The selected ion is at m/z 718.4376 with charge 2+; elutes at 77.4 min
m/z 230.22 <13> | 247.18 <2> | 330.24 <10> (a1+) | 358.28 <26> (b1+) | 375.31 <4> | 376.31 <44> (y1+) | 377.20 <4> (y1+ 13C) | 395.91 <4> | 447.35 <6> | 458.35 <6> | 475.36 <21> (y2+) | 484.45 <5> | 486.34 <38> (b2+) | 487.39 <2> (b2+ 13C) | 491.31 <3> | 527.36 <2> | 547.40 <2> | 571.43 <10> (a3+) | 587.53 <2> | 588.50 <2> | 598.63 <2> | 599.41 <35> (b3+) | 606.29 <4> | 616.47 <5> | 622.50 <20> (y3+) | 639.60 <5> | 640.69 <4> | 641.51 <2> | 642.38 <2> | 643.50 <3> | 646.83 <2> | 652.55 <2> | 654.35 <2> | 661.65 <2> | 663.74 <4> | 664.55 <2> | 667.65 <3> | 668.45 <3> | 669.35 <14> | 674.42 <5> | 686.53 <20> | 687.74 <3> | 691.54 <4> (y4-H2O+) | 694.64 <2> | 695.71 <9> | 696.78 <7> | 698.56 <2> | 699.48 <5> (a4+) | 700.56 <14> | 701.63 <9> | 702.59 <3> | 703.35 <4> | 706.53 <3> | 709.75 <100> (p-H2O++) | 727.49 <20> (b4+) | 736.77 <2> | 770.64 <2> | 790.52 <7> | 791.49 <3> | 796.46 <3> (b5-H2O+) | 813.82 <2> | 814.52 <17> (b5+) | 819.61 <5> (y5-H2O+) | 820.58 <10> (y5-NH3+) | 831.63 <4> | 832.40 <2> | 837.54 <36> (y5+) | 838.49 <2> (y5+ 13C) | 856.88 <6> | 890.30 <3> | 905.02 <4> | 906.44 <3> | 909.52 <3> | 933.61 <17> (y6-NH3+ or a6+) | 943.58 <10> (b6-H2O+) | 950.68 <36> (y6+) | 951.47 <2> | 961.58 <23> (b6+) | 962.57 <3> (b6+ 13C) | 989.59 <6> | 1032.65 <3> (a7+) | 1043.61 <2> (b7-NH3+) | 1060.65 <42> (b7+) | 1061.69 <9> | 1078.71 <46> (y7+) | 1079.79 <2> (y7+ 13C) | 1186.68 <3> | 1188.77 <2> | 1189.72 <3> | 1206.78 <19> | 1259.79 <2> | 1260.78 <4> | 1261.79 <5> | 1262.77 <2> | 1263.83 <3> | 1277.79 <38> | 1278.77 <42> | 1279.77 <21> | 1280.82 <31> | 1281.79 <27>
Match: [TMT6plex]-QQLQSFVK[TMT6plex], confident
Modified residues: a TMT 6/10/11-plex tag on the N-terminus and a TMT 6/10/11-plex tag on K8
Elemental formula: C60[13C]8H112N14[15N]2O17
Monoisotopic mass: 1434.8600 Da
Explained intensity: 57%
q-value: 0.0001
Precursor neutral mass: 1434.861 Da
Residues whose order the peaks leave open: none

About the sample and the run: The sample was obtained from Homo sapiens. Sample details: run type: fraction series; strain: Jurkat; material: cells; health: T-cell acute lymphoblastic leukemia cell line; time: 4 hours; tmt channels: vehicle (DMSO) x3, ALV1 1 µM, ALV2 1 µM; fraction: 10. Digestion enzyme: trypsin. MS/MS on Orbitrap Fusion Lumos, fragmentation by CID. Low-resolution MS/MS; allow 0.5 m/z on fragment masses.